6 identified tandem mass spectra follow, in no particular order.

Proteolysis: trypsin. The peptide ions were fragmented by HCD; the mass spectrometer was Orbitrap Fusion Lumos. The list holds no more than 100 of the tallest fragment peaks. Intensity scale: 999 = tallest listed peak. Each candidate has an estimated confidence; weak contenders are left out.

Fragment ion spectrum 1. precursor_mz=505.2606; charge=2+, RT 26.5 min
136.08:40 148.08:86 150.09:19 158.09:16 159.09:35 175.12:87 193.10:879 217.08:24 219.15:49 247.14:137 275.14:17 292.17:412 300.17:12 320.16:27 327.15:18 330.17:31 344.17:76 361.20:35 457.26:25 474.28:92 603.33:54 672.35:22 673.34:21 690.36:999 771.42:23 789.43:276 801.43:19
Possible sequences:
#1 YKDELWR (99%)
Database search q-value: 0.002
Peak assignments: 136.08 -> Y immonium; 158.09 -> y1-17; 159.09 -> W immonium; 175.12 -> y1; 275.14 -> b2-17; 292.17 -> b2; 344.17 -> y2-17; 361.20 -> y2; 457.26 -> y3-17; 474.28 -> y3; 603.33 -> y4

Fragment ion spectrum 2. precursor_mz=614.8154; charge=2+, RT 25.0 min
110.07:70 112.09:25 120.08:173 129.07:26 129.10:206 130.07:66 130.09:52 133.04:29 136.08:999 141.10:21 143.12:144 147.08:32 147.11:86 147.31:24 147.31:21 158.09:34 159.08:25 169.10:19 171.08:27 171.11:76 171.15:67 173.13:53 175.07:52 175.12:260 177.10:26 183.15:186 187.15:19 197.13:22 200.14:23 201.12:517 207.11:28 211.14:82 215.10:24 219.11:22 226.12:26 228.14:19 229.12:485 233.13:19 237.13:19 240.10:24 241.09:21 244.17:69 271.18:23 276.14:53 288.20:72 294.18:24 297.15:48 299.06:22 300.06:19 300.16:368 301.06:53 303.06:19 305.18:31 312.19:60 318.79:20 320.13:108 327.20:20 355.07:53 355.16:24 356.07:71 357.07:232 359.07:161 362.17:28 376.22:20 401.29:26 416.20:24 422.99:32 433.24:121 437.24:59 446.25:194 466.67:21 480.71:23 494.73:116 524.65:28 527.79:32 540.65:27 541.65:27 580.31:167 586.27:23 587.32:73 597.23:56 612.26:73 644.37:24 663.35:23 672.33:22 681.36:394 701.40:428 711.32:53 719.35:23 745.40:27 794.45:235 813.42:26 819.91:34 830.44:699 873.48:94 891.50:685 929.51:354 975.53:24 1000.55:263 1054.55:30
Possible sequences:
#1 SSYPLTFGAGTK (99%)
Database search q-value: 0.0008
Peak assignments: 120.08 -> F immonium; 129.10 -> y1-18; 130.09 -> y1-17; 136.08 -> Y immonium; 147.08 -> a2; 147.11 -> y1; 175.07 -> b2; 276.14 -> FGA internal; 294.18 -> PLT-18 internal; 305.18 -> y3; 312.19 -> PLT internal; 320.13 -> b3-18; 376.22 -> y4; 433.24 -> y5; 437.24 -> y9-18(2+); 446.25 -> y9(2+); 527.79 -> y10(2+); 580.31 -> y6; 587.32 -> PLTFGA internal; 663.35 -> y7-18; 681.36 -> y7; 794.45 -> y8; 873.48 -> y9-18; 891.50 -> y9
Probably co-isolated: DLAVEGNEIIR (2+), giving 175.12 -> y1; 229.12 -> b2; 288.20 -> y2; 300.16 -> b3; 401.29 -> y3; 701.40 -> y6; 830.44 -> y7; 929.51 -> y8; 1000.55 -> y9; 1054.55 -> b10

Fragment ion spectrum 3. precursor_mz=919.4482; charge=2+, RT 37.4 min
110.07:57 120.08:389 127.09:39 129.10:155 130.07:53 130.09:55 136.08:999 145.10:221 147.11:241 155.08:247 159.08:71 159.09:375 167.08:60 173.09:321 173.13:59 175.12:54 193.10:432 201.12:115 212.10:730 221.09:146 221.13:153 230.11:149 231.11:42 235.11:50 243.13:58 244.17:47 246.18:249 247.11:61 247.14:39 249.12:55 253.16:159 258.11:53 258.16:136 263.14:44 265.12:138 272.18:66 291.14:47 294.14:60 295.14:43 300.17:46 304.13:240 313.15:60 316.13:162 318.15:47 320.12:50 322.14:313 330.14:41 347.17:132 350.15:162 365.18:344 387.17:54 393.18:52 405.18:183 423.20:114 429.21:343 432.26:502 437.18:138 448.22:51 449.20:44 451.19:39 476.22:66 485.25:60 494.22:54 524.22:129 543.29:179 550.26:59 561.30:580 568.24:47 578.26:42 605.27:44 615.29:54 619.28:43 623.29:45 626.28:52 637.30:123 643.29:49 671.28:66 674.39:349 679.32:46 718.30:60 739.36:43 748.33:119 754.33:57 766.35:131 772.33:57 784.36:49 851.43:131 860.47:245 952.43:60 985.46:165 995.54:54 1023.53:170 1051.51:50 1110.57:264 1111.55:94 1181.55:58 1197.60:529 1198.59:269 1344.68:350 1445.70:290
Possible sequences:
#1 ATGYTFSSYWIEWVK (99%)
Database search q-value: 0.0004
Peak assignments: 120.08 -> F immonium; 129.10 -> y1-18; 130.09 -> y1-17; 136.08 -> Y immonium; 145.10 -> a2; 147.11 -> y1; 155.08 -> b2-18; 159.08 -> TG internal; 159.09 -> W immonium; 173.09 -> b2; 193.10 -> GY-28 internal; 212.10 -> b3-18; 221.09 -> GY internal; 221.13 -> TF-28 internal; 230.11 -> b3; 231.11 -> TF-18 internal; 235.11 -> FS internal; 243.13 -> IE internal; 246.18 -> y2; 247.11 -> YT-18 internal; 249.12 -> TF internal; 265.12 -> YT internal; 272.18 -> WI-28 internal; 300.17 -> WI internal; 304.13 -> TGY-18 internal; 316.13 -> EW internal; 322.14 -> TGY internal; 350.15 -> YW internal; 365.18 -> a4; 393.18 -> b4; 429.21 -> WIE internal; 432.26 -> y3; 437.18 -> SYW internal; 476.22 -> b5-18; 494.22 -> b5; 524.22 -> SSYW internal; 543.29 -> y4-18; 561.30 -> y4; 623.29 -> b6-18; 674.39 -> y5; 860.47 -> y6; 1023.53 -> y7; 1110.57 -> y8; 1197.60 -> y9; 1344.68 -> y10

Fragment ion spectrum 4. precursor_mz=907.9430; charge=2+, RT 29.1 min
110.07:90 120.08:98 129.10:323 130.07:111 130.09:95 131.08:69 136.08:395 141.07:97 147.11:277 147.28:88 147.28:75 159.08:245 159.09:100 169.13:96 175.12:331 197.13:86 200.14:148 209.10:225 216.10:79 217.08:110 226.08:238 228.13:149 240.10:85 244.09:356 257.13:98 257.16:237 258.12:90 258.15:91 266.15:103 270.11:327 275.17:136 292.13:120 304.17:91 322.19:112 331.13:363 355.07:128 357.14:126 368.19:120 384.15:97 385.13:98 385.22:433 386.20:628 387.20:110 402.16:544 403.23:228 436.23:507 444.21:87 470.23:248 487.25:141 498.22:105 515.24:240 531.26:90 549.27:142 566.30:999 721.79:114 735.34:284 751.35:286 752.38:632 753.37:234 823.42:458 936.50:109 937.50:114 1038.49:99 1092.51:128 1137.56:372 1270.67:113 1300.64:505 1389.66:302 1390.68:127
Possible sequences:
#1 ASENIYSNLAWYQQK (99%)
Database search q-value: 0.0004
Peak assignments: 129.10 -> y1-18; 130.09 -> y1-17; 131.08 -> a2; 136.08 -> Y immonium; 141.07 -> b2-18; 147.11 -> y1; 159.08 -> b2; 159.09 -> W immonium; 200.14 -> NI-28 internal; 216.10 -> EN-28 internal; 217.08 -> SE internal; 226.08 -> EN-18 internal; 228.13 -> NI internal; 244.09 -> EN internal; 257.13 -> QQ internal; 257.16 -> y2-18; 258.15 -> y2-17; 270.11 -> b3-18; 275.17 -> y2; 292.13 -> YQ internal; 331.13 -> SEN internal; 384.15 -> b4-18; 385.13 -> b4-17; 385.22 -> y3-18; 386.20 -> y3-17; 402.16 -> b4; 403.23 -> y3; 444.21 -> SENI internal; 487.25 -> a5; 498.22 -> b5-17; 515.24 -> b5; 549.27 -> y4-17; 566.30 -> y4; 735.34 -> y5-17; 752.38 -> y5; 823.42 -> y6; 936.50 -> y7; 937.50 -> y7 iso1; 1137.56 -> y9; 1300.64 -> y10

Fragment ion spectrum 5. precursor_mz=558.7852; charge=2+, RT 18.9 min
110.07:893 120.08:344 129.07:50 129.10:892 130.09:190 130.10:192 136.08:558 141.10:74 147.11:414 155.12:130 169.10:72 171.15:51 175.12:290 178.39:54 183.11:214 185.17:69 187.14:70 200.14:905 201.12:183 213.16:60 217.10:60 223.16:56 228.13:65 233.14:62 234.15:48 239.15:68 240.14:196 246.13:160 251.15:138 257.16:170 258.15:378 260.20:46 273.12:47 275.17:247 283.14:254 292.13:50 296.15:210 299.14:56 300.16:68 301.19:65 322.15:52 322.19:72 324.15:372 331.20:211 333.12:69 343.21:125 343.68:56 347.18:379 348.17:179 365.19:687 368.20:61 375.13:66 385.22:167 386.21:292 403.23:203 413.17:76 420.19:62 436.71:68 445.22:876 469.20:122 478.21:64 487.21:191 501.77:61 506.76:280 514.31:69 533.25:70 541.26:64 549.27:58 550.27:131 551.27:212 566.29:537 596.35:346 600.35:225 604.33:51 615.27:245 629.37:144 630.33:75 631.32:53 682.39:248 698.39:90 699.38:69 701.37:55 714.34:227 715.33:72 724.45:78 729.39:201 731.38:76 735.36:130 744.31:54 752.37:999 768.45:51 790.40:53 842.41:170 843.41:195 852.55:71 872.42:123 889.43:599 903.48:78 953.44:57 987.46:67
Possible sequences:
#1 NLHWYQQK (99%)
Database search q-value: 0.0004
Peak assignments: 110.07 -> H immonium; 129.10 -> y1-18; 130.09 -> y1-17; 136.08 -> Y immonium; 147.11 -> y1; 200.14 -> a2; 223.16 -> LH-28 internal; 228.13 -> b2; 251.15 -> LH internal; 257.16 -> y2-18; 258.15 -> y2-17; 275.17 -> y2; 292.13 -> YQ internal; 296.15 -> HW-28 internal; 324.15 -> HW internal; 347.18 -> b3-18; 365.19 -> b3; 385.22 -> y3-18; 386.21 -> y3-17; 403.23 -> y3; 420.19 -> YQQ internal; 436.71 -> y6-17(2+); 445.22 -> y6(2+); 478.21 -> WYQ internal; 487.21 -> HWY internal; 501.77 -> y7(2+); 549.27 -> y4-17; 550.27 -> precursor-17(2+); 551.27 -> b4; 566.29 -> y4; 615.27 -> HWYQ internal; 714.34 -> b5; 752.37 -> y5; 889.43 -> y6

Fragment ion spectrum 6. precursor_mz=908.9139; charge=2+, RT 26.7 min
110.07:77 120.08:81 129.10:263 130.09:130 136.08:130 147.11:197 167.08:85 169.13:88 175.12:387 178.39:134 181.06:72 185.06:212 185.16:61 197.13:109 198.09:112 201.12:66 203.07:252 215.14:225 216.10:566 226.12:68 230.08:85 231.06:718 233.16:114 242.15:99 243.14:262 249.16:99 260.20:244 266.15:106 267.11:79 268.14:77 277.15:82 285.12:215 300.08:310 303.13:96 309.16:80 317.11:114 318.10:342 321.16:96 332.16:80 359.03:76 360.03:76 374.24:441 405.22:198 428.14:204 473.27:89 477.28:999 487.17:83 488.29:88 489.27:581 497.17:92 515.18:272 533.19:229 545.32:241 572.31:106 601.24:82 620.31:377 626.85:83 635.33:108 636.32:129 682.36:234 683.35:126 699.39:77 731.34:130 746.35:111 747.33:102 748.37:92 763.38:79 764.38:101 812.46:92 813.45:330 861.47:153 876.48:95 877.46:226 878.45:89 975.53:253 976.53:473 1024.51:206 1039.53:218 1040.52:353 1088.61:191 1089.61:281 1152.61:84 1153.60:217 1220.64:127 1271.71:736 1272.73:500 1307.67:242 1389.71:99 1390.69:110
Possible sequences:
#1 DDSQSMLYLQM[Oxidation]NNLK isolated at M+1 (85%)
#2 DDSESMLYLQM[Oxidation]NNLK (5%)
More than one peptide fits the precursor and some of the fragments.
Peak assignments, taking the likeliest candidate: 129.10 -> y1-18; 130.09 -> y1-17; 136.08 -> Y immonium; 147.11 -> y1; 203.07 -> a2; 231.06 -> b2; 260.20 -> y2; 285.12 -> SQS-18 internal; 300.08 -> b3-18; 303.13 -> SQS internal; 318.10 -> b3; 332.16 -> SML internal; 374.24 -> y3; 405.22 -> YLQ internal; 428.14 -> b4-18; 488.29 -> y4; 515.18 -> b5-18; 533.19 -> b5; 635.33 -> y5; 699.39 -> y6-64; 746.35 -> y6-17; 763.38 -> y6; 764.38 -> y6 iso1; 876.48 -> y7; 975.53 -> y8-64; 976.53 -> y8-64 iso1; 1039.53 -> y8; 1088.61 -> y9-64; 1089.61 -> y9-64 iso1; 1152.61 -> y9